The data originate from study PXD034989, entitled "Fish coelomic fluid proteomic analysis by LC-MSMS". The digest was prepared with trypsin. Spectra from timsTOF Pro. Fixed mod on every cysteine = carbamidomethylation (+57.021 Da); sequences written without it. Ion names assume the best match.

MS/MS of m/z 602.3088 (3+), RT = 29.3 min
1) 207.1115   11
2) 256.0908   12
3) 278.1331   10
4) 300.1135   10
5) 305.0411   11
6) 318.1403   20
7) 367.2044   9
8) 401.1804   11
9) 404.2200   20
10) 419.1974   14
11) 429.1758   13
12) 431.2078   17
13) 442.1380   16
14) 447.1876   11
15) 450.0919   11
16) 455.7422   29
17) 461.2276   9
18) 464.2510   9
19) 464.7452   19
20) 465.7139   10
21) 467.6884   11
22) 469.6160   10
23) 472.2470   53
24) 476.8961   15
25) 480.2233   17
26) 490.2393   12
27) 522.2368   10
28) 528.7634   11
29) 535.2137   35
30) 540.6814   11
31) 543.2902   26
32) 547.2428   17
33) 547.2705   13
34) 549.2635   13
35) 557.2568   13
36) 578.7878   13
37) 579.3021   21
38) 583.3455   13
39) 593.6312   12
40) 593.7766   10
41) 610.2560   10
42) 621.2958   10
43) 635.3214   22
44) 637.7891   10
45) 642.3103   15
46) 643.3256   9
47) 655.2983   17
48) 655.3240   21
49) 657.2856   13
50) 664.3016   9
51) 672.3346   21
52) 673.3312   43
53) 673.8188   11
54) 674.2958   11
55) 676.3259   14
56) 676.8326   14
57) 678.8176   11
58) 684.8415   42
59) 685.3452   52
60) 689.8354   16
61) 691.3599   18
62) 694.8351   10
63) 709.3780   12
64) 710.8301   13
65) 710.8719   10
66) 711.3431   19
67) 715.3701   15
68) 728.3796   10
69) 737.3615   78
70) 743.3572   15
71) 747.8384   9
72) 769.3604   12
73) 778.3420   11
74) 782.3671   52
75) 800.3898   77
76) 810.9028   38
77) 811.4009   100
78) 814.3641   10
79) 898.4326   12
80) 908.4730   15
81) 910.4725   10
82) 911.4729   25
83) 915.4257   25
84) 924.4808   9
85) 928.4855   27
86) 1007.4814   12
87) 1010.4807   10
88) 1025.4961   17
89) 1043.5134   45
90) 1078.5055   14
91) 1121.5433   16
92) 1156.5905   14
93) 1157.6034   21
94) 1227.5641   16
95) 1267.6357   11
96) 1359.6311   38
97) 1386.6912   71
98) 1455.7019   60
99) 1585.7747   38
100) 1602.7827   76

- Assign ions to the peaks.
  472.2470,y4
543.2902,y5 +A
672.3346,y6 +E
800.3898,y7 +Q
928.4855,y8 +K
464.7452,y8(2+)
1043.5134,y9 +D
1156.5905,y10 +L
643.3256,y11(2+) +E
1386.6912,y12 +T
737.3615,y13(2+) +S
810.9028,y14(2+) +F
367.2044,y3-H2O
655.2983,y6-NH3
782.3671,y7-H2O
910.4725,y8-H2O
911.4729,y8-NH3
455.7422,y8-H2O(2+)
1025.4961,y9-H2O
1267.6357,y11-H2O
684.8415,y12-H2O(2+)
685.3452,y12-NH3(2+)
1455.7019,y13-H2O
1602.7827,y14-H2O

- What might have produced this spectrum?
  * AIFSTELDKQEASHTK [99%]

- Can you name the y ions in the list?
  y4, y5, y6, y7, y8, y9, y10, y11, y12, y13 and y14.

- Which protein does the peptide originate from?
  Very low-density lipoprotein receptor (LOC109063427, A0A9Q9YI34, Cyprinus carpio), residues 487 to 502; the same sequence is also encoded elsewhere (other genes: 10).